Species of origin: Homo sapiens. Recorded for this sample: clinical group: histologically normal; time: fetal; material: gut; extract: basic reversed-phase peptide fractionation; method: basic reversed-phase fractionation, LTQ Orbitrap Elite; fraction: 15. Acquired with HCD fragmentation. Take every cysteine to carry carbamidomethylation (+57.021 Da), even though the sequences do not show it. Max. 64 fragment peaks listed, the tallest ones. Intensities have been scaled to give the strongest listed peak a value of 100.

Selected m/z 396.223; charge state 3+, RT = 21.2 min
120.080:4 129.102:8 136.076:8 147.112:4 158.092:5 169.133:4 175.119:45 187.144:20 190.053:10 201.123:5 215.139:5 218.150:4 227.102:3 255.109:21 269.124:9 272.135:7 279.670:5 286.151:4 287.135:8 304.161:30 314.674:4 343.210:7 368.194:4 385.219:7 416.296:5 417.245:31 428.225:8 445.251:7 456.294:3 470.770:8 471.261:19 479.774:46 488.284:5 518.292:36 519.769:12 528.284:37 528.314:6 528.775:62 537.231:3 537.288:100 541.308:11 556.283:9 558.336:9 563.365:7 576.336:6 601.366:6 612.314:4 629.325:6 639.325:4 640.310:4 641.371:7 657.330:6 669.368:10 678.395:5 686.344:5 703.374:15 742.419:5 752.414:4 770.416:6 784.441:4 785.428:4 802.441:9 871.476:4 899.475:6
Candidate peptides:
  IDRVGQTIER - 99%
PTMs: none; Matched intensity: 73%; Cleavages seen: 9 of 9; From protein: Heterogeneous nuclear ribonucleoprotein M (HNRNPM, P52272); Measured neutral mass: 1185.647 Da; Residues the ladder does not order: none
Fragment annotation: {"y1": 175.119, "y2": 304.161, "y3": 417.245, "y4": 518.292, "y6": 703.374, "y7": 802.441, "y8 2+": 479.774, "y9 2+": 537.288, "b3": 385.219, "b5": 541.308, "b6": 669.368, "b7": 770.416, "y1-NH3": 158.092, "y2-H2O": 286.151, "y2-NH3": 287.135, "y5-NH3": 629.325, "y5-H2O 2+": 314.674, "y6-NH3": 686.344, "y8-H2O 2+": 470.770, "y8-NH3 2+": 471.261, "y9-H2O 2+": 528.284, "y9-NH3 2+": 528.775, "b3-NH3": 368.194, "a2": 201.123, "a6": 641.371, "a7": 742.419, "internal-TI-CO": 187.144, "internal-TI": 215.139, "internal-DR": 272.135, "internal-DRVG": 428.225}